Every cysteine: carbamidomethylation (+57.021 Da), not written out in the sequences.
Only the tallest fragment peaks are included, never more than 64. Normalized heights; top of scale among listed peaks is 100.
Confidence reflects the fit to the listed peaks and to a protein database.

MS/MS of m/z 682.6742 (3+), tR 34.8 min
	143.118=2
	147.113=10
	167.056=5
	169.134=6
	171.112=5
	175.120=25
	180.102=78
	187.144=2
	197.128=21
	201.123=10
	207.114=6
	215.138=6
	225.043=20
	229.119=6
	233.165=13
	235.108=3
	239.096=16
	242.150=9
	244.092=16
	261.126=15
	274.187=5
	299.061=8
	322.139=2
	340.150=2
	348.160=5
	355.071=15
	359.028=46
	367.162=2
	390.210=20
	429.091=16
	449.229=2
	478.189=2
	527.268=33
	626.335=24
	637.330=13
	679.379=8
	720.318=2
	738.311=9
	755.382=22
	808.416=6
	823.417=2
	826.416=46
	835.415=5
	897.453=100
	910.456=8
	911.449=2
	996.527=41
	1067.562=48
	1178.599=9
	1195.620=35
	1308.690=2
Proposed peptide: LM(ox)SFDQLQAVAAEVHSQR
Confidence in the match: 99%
Monoisotopic mass: 2045.0000 Da | Precursor error: +0.4 ppm | Matched intensity: 64% | Neutral mass: 2045.001 Da
Peak annotations: y1 +R = 175.120, y3 +SQ = 390.210, y4 +H = 527.268, y5 +V = 626.335, y6 +E = 755.382, y7 +A = 826.416, y8 +A = 897.453, y8²⁺ = 449.229, y9 +V = 996.527, y10 +A = 1067.562, y11 +Q = 1195.620, y12 +L = 1308.690, b2 +LM(ox) = 261.126, b3 +S = 348.160, b6 +FDQ = 738.311, y7-H2O = 808.416, y11-NH3 = 1178.599, b2-CH4SO = 197.128, internal AV-CO = 143.118, internal AV = 171.112, internal EV-CO = 201.123, internal SF-CO = 207.114, internal EV = 229.119, internal SF = 235.108, internal QL = 242.150, internal DQ = 244.092

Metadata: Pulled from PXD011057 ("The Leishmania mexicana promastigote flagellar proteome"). The sample was prepared from Leishmania mexicana MHOM/GT/2001/U1103. Protease: trypsin. Instrument for these spectra: Q Exactive.